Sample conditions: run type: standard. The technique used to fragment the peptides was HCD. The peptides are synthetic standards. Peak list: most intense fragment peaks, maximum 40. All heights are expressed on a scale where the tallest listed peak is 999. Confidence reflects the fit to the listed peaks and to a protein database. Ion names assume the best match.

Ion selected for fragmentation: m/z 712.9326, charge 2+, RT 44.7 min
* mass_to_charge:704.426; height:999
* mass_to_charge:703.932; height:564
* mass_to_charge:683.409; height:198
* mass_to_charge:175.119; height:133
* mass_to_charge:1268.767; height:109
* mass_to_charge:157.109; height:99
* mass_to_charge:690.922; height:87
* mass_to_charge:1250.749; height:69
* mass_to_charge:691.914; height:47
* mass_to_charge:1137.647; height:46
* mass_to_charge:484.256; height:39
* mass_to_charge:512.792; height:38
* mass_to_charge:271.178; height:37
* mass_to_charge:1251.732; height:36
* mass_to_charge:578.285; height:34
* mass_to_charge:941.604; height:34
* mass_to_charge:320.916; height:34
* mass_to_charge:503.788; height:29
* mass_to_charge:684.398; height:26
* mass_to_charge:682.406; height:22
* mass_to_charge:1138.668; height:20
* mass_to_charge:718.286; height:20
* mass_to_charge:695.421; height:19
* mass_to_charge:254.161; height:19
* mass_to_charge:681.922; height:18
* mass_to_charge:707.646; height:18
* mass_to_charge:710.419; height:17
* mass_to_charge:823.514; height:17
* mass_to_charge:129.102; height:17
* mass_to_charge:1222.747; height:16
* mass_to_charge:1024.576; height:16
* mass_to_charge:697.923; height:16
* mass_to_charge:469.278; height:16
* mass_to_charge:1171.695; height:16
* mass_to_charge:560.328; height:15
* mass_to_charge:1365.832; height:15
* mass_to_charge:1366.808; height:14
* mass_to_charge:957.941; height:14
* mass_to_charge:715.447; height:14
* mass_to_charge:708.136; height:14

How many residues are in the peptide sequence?
It has 12 residues.

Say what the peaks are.
157.109 [y1-H2O], 175.119 [y1], 254.161 [b2], 271.178 [y2-NH3], 469.278 [b8^2], 484.256 [b4], 503.788 [b9-H2O^2], 512.792 [b9^2], 560.328 [b10-H2O^2], 703.932 [parent-H2O^2], 704.426 [parent-NH3^2], 710.419 [b6], 715.447 [y6], 823.514 [b7], 941.604 [y8], 1024.576 [b9], 1137.647 [b10], 1171.695 [y10], 1222.747 [a11], 1250.749 [b11], 1251.732 [y11-NH3], 1268.767 [y11]

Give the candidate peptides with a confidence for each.
RPTELLLNSLIR
ID confidence: near certain, 99%

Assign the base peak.
mz=704.426; ion=parent-NH3^2; description=the whole peptide after loss of ammonia